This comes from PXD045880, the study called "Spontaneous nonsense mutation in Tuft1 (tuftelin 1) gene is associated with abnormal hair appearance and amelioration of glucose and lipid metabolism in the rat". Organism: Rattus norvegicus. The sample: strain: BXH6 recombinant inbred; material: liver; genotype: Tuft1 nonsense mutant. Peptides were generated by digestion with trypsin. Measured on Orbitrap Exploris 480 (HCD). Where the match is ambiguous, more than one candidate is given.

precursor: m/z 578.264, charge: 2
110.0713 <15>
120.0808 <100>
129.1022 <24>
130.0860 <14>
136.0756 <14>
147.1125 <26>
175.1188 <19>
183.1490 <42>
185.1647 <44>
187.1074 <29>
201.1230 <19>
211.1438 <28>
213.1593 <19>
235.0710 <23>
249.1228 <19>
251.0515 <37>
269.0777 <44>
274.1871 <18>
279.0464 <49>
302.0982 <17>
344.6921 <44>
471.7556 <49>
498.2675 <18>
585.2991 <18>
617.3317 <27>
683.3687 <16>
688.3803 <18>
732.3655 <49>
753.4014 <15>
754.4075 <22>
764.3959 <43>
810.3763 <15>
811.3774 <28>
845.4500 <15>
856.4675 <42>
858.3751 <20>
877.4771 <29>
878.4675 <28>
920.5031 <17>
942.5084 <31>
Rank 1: C[+45.9877]ELFDQNLK - near certain
Elemental formula: C49H78N12O16S2 | Calculated mass: 1154.5100 Da | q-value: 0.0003 | Taxon: Rattus norvegicus | Residues the ladder does not order: C1-E2, F4-L8
Assignments: 120.0808 F immonium, 279.0464 b2, 764.3959 y6, 251.0515 a2, 877.4771 y7, 147.1125 y1, 129.1022 y1-H2O, 130.0860 y1-NH3